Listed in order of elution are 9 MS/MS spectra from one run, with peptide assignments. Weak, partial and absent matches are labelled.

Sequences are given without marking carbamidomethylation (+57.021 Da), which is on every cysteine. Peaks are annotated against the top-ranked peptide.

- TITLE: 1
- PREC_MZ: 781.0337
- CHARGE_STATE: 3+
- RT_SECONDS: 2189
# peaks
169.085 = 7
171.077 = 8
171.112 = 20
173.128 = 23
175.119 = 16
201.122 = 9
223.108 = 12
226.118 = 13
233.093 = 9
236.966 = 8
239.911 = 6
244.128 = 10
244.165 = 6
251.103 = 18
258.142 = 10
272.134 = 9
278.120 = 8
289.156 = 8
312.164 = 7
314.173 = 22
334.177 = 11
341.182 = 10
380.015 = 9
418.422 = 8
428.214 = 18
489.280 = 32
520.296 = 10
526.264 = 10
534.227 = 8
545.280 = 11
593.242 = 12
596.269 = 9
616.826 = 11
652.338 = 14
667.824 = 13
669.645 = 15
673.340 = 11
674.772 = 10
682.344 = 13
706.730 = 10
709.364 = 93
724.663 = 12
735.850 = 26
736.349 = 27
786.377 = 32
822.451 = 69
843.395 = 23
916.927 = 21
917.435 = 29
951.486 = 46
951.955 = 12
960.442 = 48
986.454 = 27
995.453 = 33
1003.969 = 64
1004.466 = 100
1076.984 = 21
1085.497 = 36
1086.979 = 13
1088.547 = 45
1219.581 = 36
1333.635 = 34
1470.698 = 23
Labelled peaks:
b2	171.112
internal-SL-CO	173.128
y1	175.119
internal-SL	201.122
internal-YS-CO	223.108
internal-YS-H2O	233.093
internal-YS	251.103
y2-NH3	272.134
y2	289.156
b3	334.177
y4	489.280
y5	652.338
y17+++	669.645
y6	709.364
y12++	735.850
y12++ iso1	736.349
y13++	786.377
y7	822.451
y14++	843.395
y15++	916.927
y15++ iso1	917.435
y8	951.486
y16++	960.442
y17-NH3++	995.453
y17++	1003.969
y17++ iso1	1004.466
y18-NH3++	1076.984
y18++	1085.497
y9	1088.547
y10	1219.581
y11	1333.635
y12	1470.698
Best hit: GLYSSFNTHNMHEIGYSLNR via the M+1 peak
Posterior probability: 99%
Alternative assignments: none in contention
Molecular formula: C102H150N30O32S
Monoisotopic mass: 2339.0753 Da
Matched intensity: 75%
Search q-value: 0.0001
Protein match: Alpha amylase, catalytic domain protein (ANACAC_00945, B0MC02)
Observed mass: 2340.079 Da (M+1 peak)

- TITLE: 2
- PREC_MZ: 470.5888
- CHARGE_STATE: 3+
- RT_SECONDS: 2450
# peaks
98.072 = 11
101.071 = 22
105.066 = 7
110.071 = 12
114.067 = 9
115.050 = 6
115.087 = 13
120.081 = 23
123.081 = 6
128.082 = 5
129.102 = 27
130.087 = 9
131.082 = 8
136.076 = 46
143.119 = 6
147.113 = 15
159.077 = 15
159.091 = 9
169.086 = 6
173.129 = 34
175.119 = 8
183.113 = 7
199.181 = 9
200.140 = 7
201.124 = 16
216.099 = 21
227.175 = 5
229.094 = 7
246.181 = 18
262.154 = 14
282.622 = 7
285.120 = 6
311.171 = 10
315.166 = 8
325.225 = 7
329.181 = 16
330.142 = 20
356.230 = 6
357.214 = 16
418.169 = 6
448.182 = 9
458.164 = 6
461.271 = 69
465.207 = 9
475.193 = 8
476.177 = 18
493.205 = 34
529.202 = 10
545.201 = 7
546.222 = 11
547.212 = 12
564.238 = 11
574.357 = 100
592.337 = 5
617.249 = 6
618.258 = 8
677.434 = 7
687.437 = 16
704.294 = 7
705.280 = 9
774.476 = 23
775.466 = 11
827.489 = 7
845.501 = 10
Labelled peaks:
imm. Q	101.071
internal-GG	115.050
y1-H2O	129.102
y1-NH3	130.087
a2	131.082
imm. Y	136.076
y1	147.113
b2	159.077
internal-SI-CO	173.129
internal-SI-H2O	183.113
internal-IL-CO	199.181
internal-SI	201.124
b3	216.099
internal-IL	227.175
internal-GGN	229.094
y2	246.181
internal-LSQ-H2O	311.171
internal-SQV	315.166
internal-LSQ	329.181
b4	330.142
y3-H2O	356.230
y3-NH3	357.214
y4	461.271
a5	465.207
b5-H2O	475.193
b5-NH3	476.177
b5	493.205
b6-NH3	547.212
b6	564.238
y5	574.357
b7-NH3	618.258
y6	687.437
b8-H2O	704.294
b8-NH3	705.280
y7	774.476
y8-H2O	827.489
y8	845.501
Best hit: TGGNYAASILSQVK via the M+1 peak
Posterior probability: 99%
Alternative assignments: none in contention
Molecular formula: C61H101N17O21
Monoisotopic mass: 1407.7358 Da
Matched intensity: 74%
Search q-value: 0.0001
Protein match: Branched-chain-amino-acid aminotransferase (ilvE, B0M927)
Observed mass: 1408.745 Da (M+1 peak)

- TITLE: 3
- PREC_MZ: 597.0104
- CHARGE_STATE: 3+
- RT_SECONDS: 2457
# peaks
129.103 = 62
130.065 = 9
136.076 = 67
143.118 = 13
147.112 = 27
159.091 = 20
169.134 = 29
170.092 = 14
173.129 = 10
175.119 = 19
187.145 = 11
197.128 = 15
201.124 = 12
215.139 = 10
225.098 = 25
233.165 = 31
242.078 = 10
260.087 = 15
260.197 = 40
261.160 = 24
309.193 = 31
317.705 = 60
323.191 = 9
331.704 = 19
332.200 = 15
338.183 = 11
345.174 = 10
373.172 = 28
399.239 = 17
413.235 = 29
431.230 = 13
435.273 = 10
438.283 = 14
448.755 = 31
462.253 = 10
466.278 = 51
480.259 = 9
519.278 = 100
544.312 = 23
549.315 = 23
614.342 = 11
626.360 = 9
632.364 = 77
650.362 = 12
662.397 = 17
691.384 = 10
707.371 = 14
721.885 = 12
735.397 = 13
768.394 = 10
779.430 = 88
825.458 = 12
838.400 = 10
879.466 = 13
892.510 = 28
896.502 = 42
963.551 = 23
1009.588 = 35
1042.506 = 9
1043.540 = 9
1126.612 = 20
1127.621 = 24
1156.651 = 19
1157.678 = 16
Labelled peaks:
y1-H2O	129.103
imm. Y	136.076
y1	147.112
internal-PV-CO	169.134
internal-IS-CO	173.129
internal-PV	197.128
internal-IS	201.124
internal-SH	225.098
internal-LF-CO	233.165
internal-GSD-H2O	242.078
internal-GSD	260.087
y2	260.197
internal-LF	261.160
b6-NH3++	323.191
b6++	331.704
internal-ISH	338.183
internal-IGSD	373.172
b7++	413.235
internal-PVYA	431.230
a4	438.283
b8++	448.755
y4	462.253
b4	466.278
y5	519.278
internal-PVYAL	544.312
y6-H2O	614.342
b11-H2O++	626.360
y6	632.364
b6	662.397
internal-PVYALF	691.384
y13-NH3++	721.885
y7	779.430
b7	825.458
b8-NH3	879.466
y8	892.510
b8	896.502
y9	963.551
b9	1009.588
y10	1126.612
y10 iso1	1127.621
b10	1156.651
Best hit: KISHPVYALFIGSDIK via the M+1 peak
Posterior probability: 99%
Alternative assignments: none in contention
Molecular formula: C85H134N20O22
Monoisotopic mass: 1786.9982 Da
Matched intensity: 76%
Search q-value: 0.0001
Protein match: Electron transfer flavoprotein FAD-binding domain protein (etfA, B0MCR0)
Observed mass: 1788.009 Da (M+1 peak)

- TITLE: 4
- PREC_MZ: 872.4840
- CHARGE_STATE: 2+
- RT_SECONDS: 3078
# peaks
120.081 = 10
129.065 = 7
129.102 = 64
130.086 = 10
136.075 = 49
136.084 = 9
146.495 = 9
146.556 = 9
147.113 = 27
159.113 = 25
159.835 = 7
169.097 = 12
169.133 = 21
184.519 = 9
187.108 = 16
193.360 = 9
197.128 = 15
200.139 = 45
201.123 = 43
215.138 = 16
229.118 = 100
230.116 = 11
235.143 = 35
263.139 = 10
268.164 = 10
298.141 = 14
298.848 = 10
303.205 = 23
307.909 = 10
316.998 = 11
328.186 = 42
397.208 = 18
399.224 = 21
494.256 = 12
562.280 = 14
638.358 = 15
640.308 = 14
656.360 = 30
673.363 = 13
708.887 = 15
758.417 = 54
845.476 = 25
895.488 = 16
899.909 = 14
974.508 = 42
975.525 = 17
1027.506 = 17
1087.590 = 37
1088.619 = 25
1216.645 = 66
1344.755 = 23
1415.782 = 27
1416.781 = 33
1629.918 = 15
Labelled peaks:
y1-H2O	129.102
y1-NH3	130.086
y1	147.113
internal-SV-CO	159.113
internal-SV-H2O	169.097
internal-SV	187.108
internal-AK	200.139
a2	201.123
b2	229.118
y3	303.205
b3	328.186
b4	399.224
b6-H2O	638.358
b6	656.360
y8	845.476
y9	974.508
y10	1087.590
y11	1216.645
y12	1344.755
y13	1415.782
y13 iso1	1416.781
Best hit: DLVAKEIESVENLGVK via the M+1 peak
Posterior probability: 99%
Alternative assignments: none in contention
Molecular formula: C76H131N19O27
Monoisotopic mass: 1741.9462 Da
Matched intensity: 58%
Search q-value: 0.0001
Protein match: Glutamate synthase (NADPH), homotetrameric (gltA, B0MGB5)
Observed mass: 1742.953 Da (M+1 peak)

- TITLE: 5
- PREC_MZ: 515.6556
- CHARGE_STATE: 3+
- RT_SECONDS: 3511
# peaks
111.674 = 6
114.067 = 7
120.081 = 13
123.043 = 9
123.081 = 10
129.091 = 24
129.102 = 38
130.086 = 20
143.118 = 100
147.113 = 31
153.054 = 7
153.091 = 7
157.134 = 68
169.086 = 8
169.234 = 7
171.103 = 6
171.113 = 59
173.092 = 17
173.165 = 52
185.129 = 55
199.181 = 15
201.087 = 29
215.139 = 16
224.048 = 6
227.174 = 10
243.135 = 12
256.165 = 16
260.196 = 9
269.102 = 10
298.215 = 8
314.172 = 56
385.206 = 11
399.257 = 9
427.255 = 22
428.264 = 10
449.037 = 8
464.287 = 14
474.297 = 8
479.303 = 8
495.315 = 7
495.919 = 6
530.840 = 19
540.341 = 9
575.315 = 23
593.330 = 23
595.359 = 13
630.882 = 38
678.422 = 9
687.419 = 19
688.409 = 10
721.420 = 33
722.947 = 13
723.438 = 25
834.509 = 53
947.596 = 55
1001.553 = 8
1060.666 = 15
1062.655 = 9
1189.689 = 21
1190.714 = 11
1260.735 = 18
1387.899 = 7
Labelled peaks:
imm. F	120.081
y1-H2O	129.102
y1-NH3	130.086
a2	143.118
y1	147.113
internal-AI-CO	157.134
b2	171.113
internal-AE-CO	173.092
internal-AI	185.129
internal-IL-CO	199.181
internal-AE	201.087
internal-EI-CO	215.139
internal-IL	227.174
internal-EI	243.135
internal-AIA	256.165
y2	260.196
internal-IAE	314.172
internal-AIAE	385.206
internal-IAEI	427.255
y4	464.287
y8++	474.297
y9++	530.840
y5-H2O	575.315
y5	593.330
y10++	595.359
y11++	630.882
y12-H2O++	678.422
y12++	687.419
y6	721.420
y13++	722.947
y7	834.509
y8	947.596
y9	1060.666
b10-H2O	1062.655
y11	1260.735
Best hit: VAIAEILLKEGFIK via the M+1 peak
Posterior probability: 99%
Alternative assignments: none in contention
Molecular formula: C74H126N16O19
Monoisotopic mass: 1542.9385 Da
Matched intensity: 76%
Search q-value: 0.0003
Protein match: Small ribosomal subunit protein uS8 (rpsH, B0MGV1)
Observed mass: 1543.945 Da (M+1 peak)

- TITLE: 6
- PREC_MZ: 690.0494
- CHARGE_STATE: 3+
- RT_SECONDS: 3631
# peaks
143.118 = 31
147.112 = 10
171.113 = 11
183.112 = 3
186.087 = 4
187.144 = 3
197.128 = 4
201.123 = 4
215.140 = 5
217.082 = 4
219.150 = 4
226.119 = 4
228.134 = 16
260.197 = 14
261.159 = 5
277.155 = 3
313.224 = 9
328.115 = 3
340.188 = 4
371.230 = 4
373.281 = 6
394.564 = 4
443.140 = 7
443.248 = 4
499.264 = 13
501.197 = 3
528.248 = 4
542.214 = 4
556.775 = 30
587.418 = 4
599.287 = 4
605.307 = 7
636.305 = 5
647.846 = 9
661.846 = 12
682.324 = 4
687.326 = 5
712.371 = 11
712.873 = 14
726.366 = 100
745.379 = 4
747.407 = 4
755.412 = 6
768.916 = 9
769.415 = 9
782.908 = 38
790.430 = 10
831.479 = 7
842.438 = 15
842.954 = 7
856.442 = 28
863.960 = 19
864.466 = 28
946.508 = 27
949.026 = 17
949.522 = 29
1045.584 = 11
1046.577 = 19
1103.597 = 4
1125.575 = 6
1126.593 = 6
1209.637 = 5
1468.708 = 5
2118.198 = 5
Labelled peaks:
a2	143.118
y1	147.112
b2	171.113
b3	228.134
y2	260.197
y3-H2O	371.230
b8-NH3	769.415
y13++	790.430
y14++	863.960
y14++ iso1	864.466
y16++	949.026
y16++ iso1	949.522
y9	1125.575
Best hit: GLGLFANIRPAYLYEELK via the M+1 peak
Posterior probability: 90%
Alternative assignments: none in contention
Molecular formula: C98H151N23O26
Monoisotopic mass: 2066.1201 Da
Matched intensity: 29%
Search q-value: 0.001
Protein match: 3-isopropylmalate dehydrogenase (leuB, B0MCE2)
Observed mass: 2067.126 Da (M+1 peak)

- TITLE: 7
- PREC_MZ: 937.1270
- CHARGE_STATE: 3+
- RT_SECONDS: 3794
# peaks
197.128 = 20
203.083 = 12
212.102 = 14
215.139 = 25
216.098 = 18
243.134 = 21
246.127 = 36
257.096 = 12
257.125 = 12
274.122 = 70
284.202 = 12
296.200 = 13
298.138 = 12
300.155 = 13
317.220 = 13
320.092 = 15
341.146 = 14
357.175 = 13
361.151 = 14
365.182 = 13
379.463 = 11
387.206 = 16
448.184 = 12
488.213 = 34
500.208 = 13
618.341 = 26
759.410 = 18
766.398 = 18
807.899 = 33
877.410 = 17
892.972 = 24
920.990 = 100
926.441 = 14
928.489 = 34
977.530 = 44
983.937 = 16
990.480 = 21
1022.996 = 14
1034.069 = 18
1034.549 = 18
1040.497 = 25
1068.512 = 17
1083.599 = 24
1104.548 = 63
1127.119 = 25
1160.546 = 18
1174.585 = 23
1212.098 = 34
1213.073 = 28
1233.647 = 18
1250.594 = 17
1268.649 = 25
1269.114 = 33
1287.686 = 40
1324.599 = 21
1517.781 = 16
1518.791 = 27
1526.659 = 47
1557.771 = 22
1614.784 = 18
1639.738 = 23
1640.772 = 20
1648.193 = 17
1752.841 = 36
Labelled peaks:
a2	246.127
internal-QGA	257.125
b2	274.122
internal-ALD	300.155
internal-GALD	357.175
internal-CLS	361.151
y2	365.182
b3	387.206
internal-RDES	488.213
y15++	926.441
y17++	1040.497
y19++	1104.548
y21++	1212.098
y22++	1268.649
y10	1324.599
y12	1526.659
y13	1639.738
y14	1752.841
Best hit: LCLSQGALDVLISDTEERDESIW[Dioxidation]K
Posterior probability: 40%
Alternative assignments: none in contention
Observed mass: 2808.359 Da

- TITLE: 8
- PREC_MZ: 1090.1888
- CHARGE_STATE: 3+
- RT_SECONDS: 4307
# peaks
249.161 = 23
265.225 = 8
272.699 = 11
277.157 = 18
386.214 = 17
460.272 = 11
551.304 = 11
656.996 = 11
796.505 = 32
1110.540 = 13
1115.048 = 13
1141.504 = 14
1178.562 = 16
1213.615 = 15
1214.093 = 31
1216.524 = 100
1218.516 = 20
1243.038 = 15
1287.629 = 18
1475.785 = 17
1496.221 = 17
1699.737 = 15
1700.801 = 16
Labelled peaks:
a2	249.161
b2	277.157
y3	386.214
b21-H2O++	1178.562
y10	1216.524
y14	1699.737
Best hit: LYSTNDFAQSILTLFAHQPPENYDDNPR via the M+2 peak
Posterior probability: 35%
Alternative assignments: LYSTNDFAQ[Deamidated]SILTLFAHQPPENYDDNPR via the M+1 peak (confidence 20%)
Either deamidation, or the instrument picked a heavier isotope.
Observed mass: 3267.545 Da (M+2 peak)

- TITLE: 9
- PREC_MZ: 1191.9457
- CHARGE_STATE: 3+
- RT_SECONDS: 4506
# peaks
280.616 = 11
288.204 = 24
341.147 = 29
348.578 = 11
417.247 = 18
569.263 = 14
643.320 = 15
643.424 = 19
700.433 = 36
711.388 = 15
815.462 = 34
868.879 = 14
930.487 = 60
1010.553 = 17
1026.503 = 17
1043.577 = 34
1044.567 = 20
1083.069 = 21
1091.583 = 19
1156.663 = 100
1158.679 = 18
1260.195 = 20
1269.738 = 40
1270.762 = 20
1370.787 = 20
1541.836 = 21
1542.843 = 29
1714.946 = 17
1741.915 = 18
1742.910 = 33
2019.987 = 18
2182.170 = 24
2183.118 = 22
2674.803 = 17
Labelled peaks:
y2	288.204
internal-PQD	341.147
y3	417.247
b6-NH3	569.263
y5	643.424
y6	700.433
y7	815.462
y8	930.487
y9	1043.577
y10	1156.663
y11	1269.738
y12	1370.787
y14	1541.836
y14 iso1	1542.843
y16	1741.915
y16 iso1	1742.910
Best hit: GNDSIVGITYEELPQDVAEGNTILIDDGLIELR via the M+2 peak
Posterior probability: 60%
Alternative assignments: GNDSIVGITYEELPQDVAEGN[Deamidated]TILIDDGLIELR via the M+1 peak (confidence 25%)
Either deamidation, or the instrument picked a heavier isotope.
Protein match: Pyruvate kinase (pyk, B0M9Z8)
Observed mass: 3572.815 Da (M+2 peak)

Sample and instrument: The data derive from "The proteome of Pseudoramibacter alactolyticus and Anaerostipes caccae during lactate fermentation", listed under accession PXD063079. Organisms in this study: Anaerostipes caccae and Pseudoramibacter alactolyticus. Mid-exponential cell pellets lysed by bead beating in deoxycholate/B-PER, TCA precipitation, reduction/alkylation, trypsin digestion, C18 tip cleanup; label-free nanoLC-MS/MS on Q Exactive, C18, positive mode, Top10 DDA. Sample details: material: cells; time: mid-exponential phase. The peptides result from digestion with trypsin. Precursors were fragmented using HCD; instrument: Q Exactive.